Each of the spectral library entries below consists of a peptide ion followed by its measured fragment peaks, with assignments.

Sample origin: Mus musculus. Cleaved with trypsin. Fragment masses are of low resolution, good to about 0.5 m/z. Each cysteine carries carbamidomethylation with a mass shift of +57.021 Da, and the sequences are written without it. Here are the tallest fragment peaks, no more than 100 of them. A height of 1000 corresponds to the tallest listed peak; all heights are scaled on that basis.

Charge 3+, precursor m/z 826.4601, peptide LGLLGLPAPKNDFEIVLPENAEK
[171.15, 77] "b2"
[175.08, 85]
[185.09, 74]
[199.20, 102]
[211.20, 134]
[226.13, 245]
[227.10, 141]
[239.22, 141]
[244.16, 97]
[284.27, 219] "b3"
[285.22, 86]
[296.27, 93]
[313.26, 105]
[318.41, 246]
[341.17, 349]
[342.17, 83]
[352.34, 164]
[355.20, 100]
[359.24, 89]
[366.86, 224]
[369.35, 94] "a4"
[397.27, 75] "b4"
[409.35, 148]
[410.20, 77]
[412.31, 184]
[424.33, 87]
[426.38, 304] "a5"
[437.41, 146]
[454.31, 206] "b5"
[455.30, 184]
[461.39, 159] "y4"
[465.39, 87]
[472.36, 88]
[522.37, 86]
[538.25, 238]
[539.39, 210]
[541.17, 200]
[542.45, 109]
[552.30, 80]
[567.28, 148]
[572.13, 188]
[590.23, 106] "y5"
[591.59, 119]
[598.39, 134]
[600.52, 151]
[602.26, 97]
[606.35, 75]
[624.28, 76]
[625.39, 81]
[634.25, 74]
[635.56, 120]
[647.43, 91]
[651.52, 97]
[652.63, 145]
[670.35, 151] "y6-NH3"
[687.42, 1000] "y6"
[688.38, 266] "y6 13C"
[689.42, 110]
[703.53, 81]
[712.43, 106]
[731.41, 229]
[732.39, 80]
[735.66, 80] "b8"
[742.46, 75]
[763.41, 248]
[764.53, 197]
[766.60, 147]
[771.63, 90]
[777.15, 108]
[782.59, 124]
[783.35, 89]
[784.53, 91]
[787.89, 75]
[790.74, 103]
[794.77, 83]
[800.40, 387] "y7"
[801.43, 173] "y7 13C"
[808.52, 220]
[809.51, 392]
[810.36, 76]
[829.44, 89]
[844.40, 152]
[845.32, 74]
[872.15, 126] "y15 2+"
[873.15, 89]
[874.35, 149]
[899.51, 427] "y8"
[900.45, 181] "y8 13C"
[901.43, 81]
[922.57, 98]
[956.15, 85] "y17 2+"
[988.61, 94]
[1012.63, 297] "y9"
[1013.65, 168] "y9 13C"
[1056.65, 85] "b11-H2O"
[1057.68, 83]
[1094.72, 76]
[1142.74, 93]
[1466.85, 77]
[1552.83, 81]
Confidence in the match: near certain, 99%

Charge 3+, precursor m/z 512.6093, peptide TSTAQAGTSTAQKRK
[129.20, 141] "y1-H2O"
[138.02, 87]
[143.07, 206]
[145.04, 247]
[147.11, 78] "y1"
[155.08, 145]
[161.10, 459] "a2"
[171.10, 163] "b2-H2O"
[173.14, 108]
[175.19, 129]
[183.09, 90]
[189.08, 354] "b2"
[200.12, 234]
[239.19, 72]
[242.08, 86]
[254.15, 111]
[271.09, 96]
[272.13, 199]
[283.16, 102]
[301.17, 102]
[303.23, 146] "y2"
[315.39, 76]
[343.13, 103] "b4-H2O"
[366.17, 117]
[372.28, 72]
[386.86, 139]
[409.82, 237] "y7 2+"
[410.92, 96]
[413.13, 72]
[415.29, 78]
[416.96, 72]
[423.43, 97]
[424.90, 120]
[426.89, 86]
[428.77, 86]
[429.81, 96]
[431.37, 129] "y3"
[436.23, 82]
[439.38, 84]
[444.12, 199]
[448.36, 218]
[449.24, 92]
[451.27, 142]
[453.28, 105]
[460.42, 192] "y8 2+"
[461.31, 98]
[463.10, 73]
[467.13, 197]
[476.87, 135]
[480.10, 249]
[486.27, 91]
[487.28, 74]
[488.97, 684] "y9 2+"
[491.57, 146]
[492.33, 91]
[494.87, 215]
[502.44, 82]
[503.46, 109]
[506.58, 155]
[515.64, 384]
[524.55, 1000] "y10 2+"
[537.56, 75]
[542.14, 83]
[559.51, 245] "y4"
[570.67, 174]
[571.38, 86]
[579.71, 909]
[580.45, 314]
[588.30, 302] "y11 2+"
[589.02, 354]
[597.19, 445]
[598.05, 183]
[606.11, 87]
[607.00, 91]
[610.35, 93]
[614.99, 163]
[616.21, 83]
[623.99, 617] "y12 2+"
[624.68, 203]
[630.41, 248] "y5"
[665.75, 101]
[674.53, 469] "y13 2+"
[675.22, 161]
[691.60, 144]
[698.69, 153]
[699.42, 138]
[700.37, 74]
[718.16, 146] "y14 2+"
[731.54, 134] "y6"
[780.20, 340]
[818.55, 343] "y7"
[819.59, 88] "y7 13C"
[848.59, 125]
[861.05, 139]
[919.56, 310] "y8"
[976.64, 564] "y9"
[977.66, 249] "y9 13C"
[1047.66, 446] "y10"
[1048.63, 236] "y10 13C"
[1175.74, 76] "y11"
Confidence in the match: near certain, 99%

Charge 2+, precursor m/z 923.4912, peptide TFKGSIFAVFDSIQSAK
[173.07, 218]
[175.02, 225]
[183.24, 206]
[185.09, 242]
[197.05, 255]
[201.19, 249] "y2-NH3"
[221.14, 1000] "a2"
[231.18, 257] "b2-H2O"
[247.20, 192]
[249.10, 192] "b2"
[254.10, 203]
[259.06, 289]
[273.05, 306]
[298.25, 236]
[305.15, 616] "y3"
[315.20, 205]
[316.17, 184]
[318.27, 349]
[325.18, 244]
[329.21, 249]
[332.22, 340]
[340.25, 219]
[355.14, 254]
[358.11, 190]
[361.10, 192]
[371.28, 213]
[377.13, 190] "b3"
[382.22, 231]
[386.43, 252]
[387.41, 224]
[388.20, 218]
[398.42, 186]
[401.16, 312]
[414.10, 195]
[415.25, 244] "y4-H2O"
[416.29, 623] "b4-H2O"
[417.24, 181]
[433.21, 729] "y4"
[434.33, 401]
[435.25, 271]
[445.21, 359]
[458.36, 281]
[469.26, 203]
[476.32, 274]
[497.16, 215]
[499.23, 191]
[500.13, 245]
[502.37, 248]
[503.36, 334] "b5-H2O"
[505.42, 189]
[515.57, 182]
[520.28, 212]
[524.19, 217]
[526.24, 188]
[529.16, 281]
[531.31, 240]
[541.25, 183]
[546.32, 322] "y5"
[557.28, 255]
[571.97, 183]
[573.51, 188]
[589.39, 253]
[601.35, 223]
[603.69, 183]
[606.36, 227] "a6"
[615.35, 291] "y6-H2O"
[616.42, 260]
[617.87, 207]
[633.46, 599] "y6"
[634.34, 723] "b6"
[651.46, 185]
[655.44, 180]
[663.70, 208] "y12 2+"
[672.39, 212]
[703.53, 352]
[748.60, 371] "y7"
[749.50, 258]
[752.65, 256]
[759.94, 223]
[769.26, 210]
[782.60, 182]
[799.83, 352] "y15 2+"
[800.90, 250]
[801.83, 189]
[844.66, 188]
[863.68, 182]
[866.27, 206]
[895.52, 633] "y8"
[896.49, 367] "y8 13C"
[906.00, 280]
[951.45, 192] "b9"
[994.57, 465] "y9"
[995.59, 239] "y9 13C"
[1065.86, 567] "y10"
[1066.55, 318]
[1127.60, 192]
[1212.68, 743] "y11"
[1213.61, 496]
[1469.81, 373] "y14"
[1471.00, 424] "y14 13C"
Confidence in the match: near certain, 99%

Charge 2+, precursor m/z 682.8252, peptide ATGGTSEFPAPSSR
[127.12, 55]
[129.08, 143]
[130.08, 52]
[136.13, 61]
[145.11, 78] "a2"
[155.14, 64] "b2-H2O"
[169.05, 106]
[171.12, 57]
[173.09, 83] "b2"
[175.18, 91] "y1"
[185.05, 47]
[187.16, 52]
[199.11, 47]
[212.14, 75] "b3-H2O"
[216.12, 88]
[226.17, 101]
[227.14, 50]
[235.13, 49]
[239.26, 48]
[299.17, 66]
[332.21, 47] "y3-NH3"
[343.37, 48]
[360.17, 51] "a5"
[370.28, 56] "b5-H2O"
[386.26, 63]
[396.14, 70]
[414.19, 56]
[429.23, 85] "y4-NH3"
[430.13, 49]
[446.28, 242] "y4"
[455.20, 50]
[457.32, 49] "b6-H2O"
[467.20, 55]
[471.81, 126]
[473.07, 54]
[474.35, 47]
[479.30, 56]
[480.57, 53]
[485.27, 65]
[487.05, 52]
[496.33, 56]
[497.22, 65]
[506.90, 74]
[509.51, 55]
[516.02, 111]
[517.15, 214]
[518.37, 73]
[520.45, 60]
[521.36, 55]
[525.54, 46]
[526.46, 53]
[534.39, 47]
[540.38, 48]
[543.37, 47]
[544.43, 47]
[550.44, 74]
[552.67, 55]
[554.13, 69]
[561.43, 56]
[565.22, 88]
[568.28, 73]
[569.41, 62]
[570.33, 65]
[579.54, 57]
[586.33, 82] "b7-H2O"
[587.38, 46]
[597.29, 98]
[598.48, 47]
[604.39, 90] "b7"
[614.45, 1000] "y6"
[615.45, 269] "y6 13C"
[618.40, 58]
[619.39, 55]
[626.58, 49]
[634.52, 61]
[644.32, 52]
[646.72, 56]
[651.20, 61]
[664.51, 101]
[733.40, 50] "b8-H2O"
[761.45, 426] "y7"
[762.43, 158] "y7 13C"
[824.09, 51]
[886.60, 47]
[890.47, 169] "y8"
[891.52, 83] "y8 13C"
[903.33, 46]
[934.52, 56]
[942.51, 142]
[943.53, 82]
[960.60, 46]
[977.54, 300] "y9"
[978.59, 148] "y9 13C"
[1078.64, 101] "y10"
[1079.59, 54] "y10 13C"
[1114.76, 51]
[1135.67, 75] "y11"
[1192.60, 241] "y12"
[1193.64, 80] "y12 13C"
[1211.65, 49]
Confidence in the match: near certain, 99%

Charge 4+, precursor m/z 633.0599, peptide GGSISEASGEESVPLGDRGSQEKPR
[159.15, 20]
[173.15, 27]
[175.05, 21] "y1"
[183.21, 38]
[184.11, 21]
[187.11, 31]
[189.11, 31]
[199.14, 29]
[202.08, 37] "b3"
[217.13, 71]
[269.19, 55]
[274.11, 31]
[287.19, 33]
[288.13, 30]
[297.16, 27]
[316.13, 22]
[344.58, 20]
[358.24, 24]
[382.17, 21]
[385.22, 26]
[400.40, 41] "y3"
[403.08, 25]
[414.54, 19]
[428.47, 27]
[438.06, 19]
[447.45, 207] "y12 3+"
[453.25, 19]
[454.36, 23]
[456.14, 25]
[474.17, 20]
[479.40, 76]
[480.88, 39]
[483.62, 21]
[487.29, 19]
[491.11, 25]
[494.84, 30]
[503.32, 36]
[504.42, 28]
[513.64, 27]
[515.14, 22]
[516.40, 21]
[518.29, 21]
[519.95, 26]
[521.40, 19]
[525.28, 20]
[528.86, 54]
[535.25, 27]
[542.44, 23]
[543.44, 22]
[548.33, 29]
[556.67, 25]
[561.26, 24]
[565.52, 130] "y10 2+"
[566.49, 37]
[578.88, 20]
[583.03, 32]
[584.21, 38]
[589.63, 38]
[597.25, 29]
[600.92, 30]
[601.92, 19]
[605.14, 26]
[606.20, 19]
[615.44, 44]
[616.29, 34]
[622.06, 88] "y11 2+"
[623.24, 25]
[624.42, 29]
[640.33, 20]
[651.89, 23]
[653.44, 20]
[661.87, 116]
[662.80, 30]
[670.61, 1000] "y12 2+"
[671.56, 168]
[672.31, 29]
[680.23, 21]
[711.72, 23]
[720.05, 65]
[721.07, 45]
[728.51, 23]
[763.68, 197] "y14 2+"
[764.75, 63]
[819.48, 33]
[828.15, 163] "y15 2+"
[829.23, 41]
[884.33, 22]
[892.67, 50]
[912.34, 33]
[921.22, 179] "y17 2+"
[922.10, 52]
[941.53, 21]
[947.06, 21]
[964.76, 138] "y18 2+"
[965.63, 62]
[968.46, 23]
[969.46, 30]
[1000.14, 72]
[1001.08, 57]
[1056.52, 24]
Confidence in the match: near certain, 99%

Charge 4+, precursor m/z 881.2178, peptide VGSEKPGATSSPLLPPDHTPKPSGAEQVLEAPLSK
[216.11, 144] "a3 or y2-H2O"
[226.08, 276] "b3-H2O"
[234.31, 174] "y2"
[240.13, 138]
[244.15, 341] "b3"
[245.20, 138]
[313.25, 127]
[327.15, 192]
[345.19, 128]
[355.18, 163] "b4-H2O"
[444.30, 404] "y4"
[445.10, 120] "y4 13C"
[457.41, 133]
[472.22, 189]
[492.49, 217]
[515.32, 260] "y5"
[531.36, 135]
[540.56, 272]
[570.52, 142]
[580.24, 159] "b6-H2O"
[587.29, 194]
[588.64, 139]
[594.73, 118]
[598.41, 142] "b6"
[607.86, 161]
[612.12, 159]
[632.68, 174]
[641.56, 128]
[644.40, 189] "y6"
[657.96, 126]
[661.15, 163]
[681.40, 127]
[684.35, 197]
[693.46, 121]
[695.60, 131]
[698.46, 132]
[702.42, 120]
[707.07, 124]
[712.44, 138]
[713.47, 244] "y14 2+"
[722.04, 259]
[727.61, 292]
[729.96, 267]
[733.75, 449] "y21 3+"
[738.41, 129]
[746.49, 268]
[757.63, 155] "y7"
[759.36, 172]
[764.23, 121]
[766.61, 145]
[767.64, 219]
[785.50, 206]
[789.46, 136]
[796.55, 170]
[825.73, 169]
[826.64, 121]
[828.48, 129]
[830.29, 119]
[843.25, 222]
[845.42, 126]
[848.48, 233]
[849.55, 159]
[856.46, 143] "y8"
[863.24, 147]
[872.31, 151]
[873.00, 328]
[945.54, 124]
[948.45, 140]
[950.50, 122]
[964.67, 120]
[976.73, 119]
[983.46, 141] "b11-H2O"
[984.50, 125]
[999.29, 240]
[1001.45, 158] "b11"
[1002.73, 334] "y19 2+"
[1015.48, 189]
[1049.68, 136]
[1051.43, 194] "y20 2+"
[1061.45, 174]
[1062.35, 143]
[1069.48, 162]
[1070.62, 135]
[1099.86, 1000] "y21 2+"
[1100.81, 325]
[1156.38, 128] "y22 2+"
[1179.57, 135]
[1180.76, 182]
[1185.59, 154]
[1186.99, 133]
[1211.73, 145] "b13"
[1212.75, 251] "y23 2+"
[1262.36, 140]
[1279.55, 152]
[1289.71, 156]
[1290.59, 241]
[1324.58, 197] "b14 or b27-H2O 2+"
[1425.82, 133] "y14"
[1517.78, 121]
[1754.97, 118]
Confidence in the match: near certain, 99%